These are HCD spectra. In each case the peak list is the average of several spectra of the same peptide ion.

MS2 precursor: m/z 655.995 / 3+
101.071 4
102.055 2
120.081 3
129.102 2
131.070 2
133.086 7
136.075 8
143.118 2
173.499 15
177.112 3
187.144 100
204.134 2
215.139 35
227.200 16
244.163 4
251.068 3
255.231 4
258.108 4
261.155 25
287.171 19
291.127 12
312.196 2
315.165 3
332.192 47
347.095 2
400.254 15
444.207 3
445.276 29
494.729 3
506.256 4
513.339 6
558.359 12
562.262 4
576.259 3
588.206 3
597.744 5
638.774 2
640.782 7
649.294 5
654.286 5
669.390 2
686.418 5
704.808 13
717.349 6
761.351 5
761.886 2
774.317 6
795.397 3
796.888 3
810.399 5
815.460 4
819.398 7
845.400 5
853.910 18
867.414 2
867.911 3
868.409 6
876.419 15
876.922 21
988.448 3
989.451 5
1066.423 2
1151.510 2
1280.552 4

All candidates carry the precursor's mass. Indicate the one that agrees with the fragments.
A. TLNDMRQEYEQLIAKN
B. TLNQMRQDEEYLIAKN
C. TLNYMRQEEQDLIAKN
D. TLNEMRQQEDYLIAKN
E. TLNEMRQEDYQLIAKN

TLNDMRQEYEQLIAKN, listed as A.

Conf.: confident, 99%
What each peak is: 187.144 a2, 332.192 y3, 215.139 b2, 445.276 y4, 261.155 y2, 876.922 y14++ 13C, 876.419 y14++, 704.808 b11++, 558.359 y5, 136.075 Y immonium, 640.782 b10++, 819.398 y13++, 868.409 y14-NH3++ 13C, 686.418 y6, 761.351 b12++, 810.399 y13-H2O++, 258.108 internal QE, 815.460 y7, 101.071 Q immonium, 1280.552 b10, 988.448 b8, 867.911 y14-NH3++, 315.165 y3-NH3, 494.729 b8++, 576.259 b9++, 444.207 b4, 102.055 E immonium, 1151.510 b9, 867.414 y14-H2O++, 761.886 y12++, 669.390 y6-NH3